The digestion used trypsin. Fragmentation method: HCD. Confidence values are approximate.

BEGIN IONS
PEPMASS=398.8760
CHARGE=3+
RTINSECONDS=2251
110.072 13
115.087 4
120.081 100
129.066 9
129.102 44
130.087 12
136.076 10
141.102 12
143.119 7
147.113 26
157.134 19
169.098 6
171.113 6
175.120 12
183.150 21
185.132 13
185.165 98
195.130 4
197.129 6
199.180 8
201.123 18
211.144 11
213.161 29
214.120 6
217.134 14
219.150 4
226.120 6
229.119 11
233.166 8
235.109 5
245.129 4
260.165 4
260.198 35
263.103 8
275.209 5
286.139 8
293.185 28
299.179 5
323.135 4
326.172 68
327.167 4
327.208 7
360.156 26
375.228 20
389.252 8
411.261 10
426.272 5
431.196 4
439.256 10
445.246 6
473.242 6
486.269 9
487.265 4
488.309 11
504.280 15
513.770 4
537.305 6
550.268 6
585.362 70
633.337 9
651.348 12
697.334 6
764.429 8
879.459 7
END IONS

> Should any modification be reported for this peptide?
No.

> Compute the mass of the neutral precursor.
From (m/z − 1.00728) × 3 we get 1193.606 Da.

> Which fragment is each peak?
147.113 y1 +K; 275.209 y2 +K; 389.252 y3 +N; 195.130 y3^2; 504.280 y4 +D; 651.348 y5 +F; 764.429 y6 +L; 879.459 y7 +D; 513.770 y8^2 +F; 169.098 b2 +AP; 431.196 b4 +FD; 129.102 y1-H2O; 130.087 y1-NH3; 486.269 y4-H2O; 633.337 y5-H2O; 141.102 a2; 360.156 int PFD; 473.242 int PFDL; 120.081 Imm-F

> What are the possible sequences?
APFDLFDNKK, probability 99%

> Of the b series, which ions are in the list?
b2 and b4.